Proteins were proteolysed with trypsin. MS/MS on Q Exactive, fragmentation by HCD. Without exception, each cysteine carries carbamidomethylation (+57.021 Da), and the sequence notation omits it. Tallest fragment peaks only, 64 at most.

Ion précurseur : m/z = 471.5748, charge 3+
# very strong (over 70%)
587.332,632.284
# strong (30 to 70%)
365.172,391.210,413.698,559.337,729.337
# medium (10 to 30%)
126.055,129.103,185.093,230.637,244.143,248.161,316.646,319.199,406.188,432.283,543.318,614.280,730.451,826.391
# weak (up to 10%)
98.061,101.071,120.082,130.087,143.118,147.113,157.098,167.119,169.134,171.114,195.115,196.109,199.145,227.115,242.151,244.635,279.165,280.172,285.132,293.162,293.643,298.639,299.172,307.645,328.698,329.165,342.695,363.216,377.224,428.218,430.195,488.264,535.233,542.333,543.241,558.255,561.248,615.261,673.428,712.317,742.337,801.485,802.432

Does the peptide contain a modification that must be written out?
Modifications to report: none.

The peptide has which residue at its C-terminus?
Alanine, symbol A.

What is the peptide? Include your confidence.
SRFPVPPPECRA
Probability: 0.99

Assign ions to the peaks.
y3 406.188, y4 535.233, y5 632.284, y5++ 316.646, y6 729.337, y6++ 365.172, y7 826.391, y7++ 413.698, b2 244.143, b3 391.210, b3++ 196.109, b4 488.264, b4++ 244.635, b5 587.332, b6++ 342.695, y5-H2O 614.280, y5-NH3 615.261, y6-NH3 712.317, b2-NH3 227.115, a3 363.216, a5 559.337, PP-CO internal 167.119, PP internal 195.115, Imm-F 120.082

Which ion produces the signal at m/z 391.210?
The identity of the m/z 391.210 peak is b3: the first 3 residues (SRF), charge 1+.

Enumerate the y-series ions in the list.
y3, y4, y5, y6 and y7.

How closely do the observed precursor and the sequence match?
The mass error is -0.3 ppm, as the calculated m/z is 471.5750.